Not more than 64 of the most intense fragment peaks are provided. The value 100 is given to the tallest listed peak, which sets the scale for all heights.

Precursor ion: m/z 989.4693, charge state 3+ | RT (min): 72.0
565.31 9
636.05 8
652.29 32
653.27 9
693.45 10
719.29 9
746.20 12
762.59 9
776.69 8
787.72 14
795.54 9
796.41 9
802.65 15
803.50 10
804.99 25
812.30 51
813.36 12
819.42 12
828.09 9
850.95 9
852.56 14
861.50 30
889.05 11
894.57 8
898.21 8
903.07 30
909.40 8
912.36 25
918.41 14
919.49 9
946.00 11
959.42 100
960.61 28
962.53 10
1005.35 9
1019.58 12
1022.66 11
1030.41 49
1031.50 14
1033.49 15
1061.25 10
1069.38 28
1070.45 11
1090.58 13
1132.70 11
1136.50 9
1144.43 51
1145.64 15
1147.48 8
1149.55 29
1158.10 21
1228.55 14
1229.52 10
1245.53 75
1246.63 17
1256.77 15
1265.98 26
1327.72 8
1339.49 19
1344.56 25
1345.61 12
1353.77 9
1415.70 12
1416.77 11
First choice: LTPHIDNLEVANSFAVTNAFC[+57.0215]SQFS[+27.9949]R
Assignment confidence: medium
Other contenders: LTPHIDNLEVANSFAVTNAFC[+57.0215]S[+27.9949]QFSR (very low)
Labelled peaks, assuming the first: 565.31: y4, 652.29: y5, 653.27: y5 isotope, 776.69: b14²⁺, 812.30: y6, 813.36: y6 isotope, 852.56: b16-H2O²⁺, 861.50: b16²⁺, 903.07: b17-H2O²⁺, 918.41: y16²⁺ or y24³⁺, 959.42: y7, 960.61: y7 isotope, 1030.41: y8, 1031.50: y8 isotope, 1033.49: b9, 1144.43: y9, 1158.10: b21²⁺, 1245.53: y10, 1246.63: y10 isotope, 1344.56: y11, 1345.61: y11 isotope, 1415.70: y12, 1416.77: y12 isotope

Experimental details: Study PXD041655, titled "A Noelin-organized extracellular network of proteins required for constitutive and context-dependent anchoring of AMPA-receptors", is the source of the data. The study covers Mus musculus and Rattus norvegicus. Experimental condition: method: Orbitrap Elite, nanoLC-MS/MS, CID top-10, positive; genotype: wild type; treatment: affinity purification with anti-GluA1-4 antibody mix. Digestion enzyme: trypsin. MS2 fragmentation method: CID. Fragments were measured at unit resolution, so match them within 0.5 m/z.